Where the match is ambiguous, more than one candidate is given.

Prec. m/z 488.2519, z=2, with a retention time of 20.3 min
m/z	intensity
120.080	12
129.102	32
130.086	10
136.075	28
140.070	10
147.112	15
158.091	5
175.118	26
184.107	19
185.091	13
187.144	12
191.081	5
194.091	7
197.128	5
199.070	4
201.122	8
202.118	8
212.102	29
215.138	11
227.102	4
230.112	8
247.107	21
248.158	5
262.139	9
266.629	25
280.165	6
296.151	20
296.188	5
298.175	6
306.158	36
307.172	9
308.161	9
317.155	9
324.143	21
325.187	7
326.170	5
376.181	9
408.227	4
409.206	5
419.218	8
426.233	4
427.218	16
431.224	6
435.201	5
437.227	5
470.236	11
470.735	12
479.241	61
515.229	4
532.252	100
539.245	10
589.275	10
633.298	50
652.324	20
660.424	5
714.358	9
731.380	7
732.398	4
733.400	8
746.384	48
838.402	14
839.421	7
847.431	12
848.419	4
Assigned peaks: 175.118 y1 +R, 306.158 y2 +M, 435.201 y3 +E, 532.252 y4 +P, 266.629 y4++, 633.298 y5 +T, 317.155 y5++, 746.384 y6 +I, 847.431 y7 +T, 230.112 b2 +QT, 158.091 y1-NH3, 515.229 y4-NH3, 212.102 b2-H2O, 325.187 b3-H2O, 326.170 b3-NH3, 426.233 b4-H2O, 427.218 b4-NH3, 652.324 b6-H2O, 202.118 a2, 479.241 precursor-H2O++, 187.144 TI-CO internal, 197.128 TI-H2O internal, 215.138 TI internal, 227.102 PE internal
Candidates:
* QTITPEMR 0.99
Error: +3.8 ppm; Intensity explained: 55%; Bond coverage: 7 of 7; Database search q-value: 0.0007; From protein: Probable phosphomannomutase (F52B11.2, Q9XUE6); Position in protein: 24-31

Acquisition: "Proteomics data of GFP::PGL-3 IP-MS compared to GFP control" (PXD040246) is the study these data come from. Source organism: Caenorhabditis elegans. Sample details: material: embryos; treatment: heat stress (26 °C); extract: GFP-Trap immunoprecipitation. The sample was digested using trypsin. Measured on Orbitrap Exploris 480 (HCD).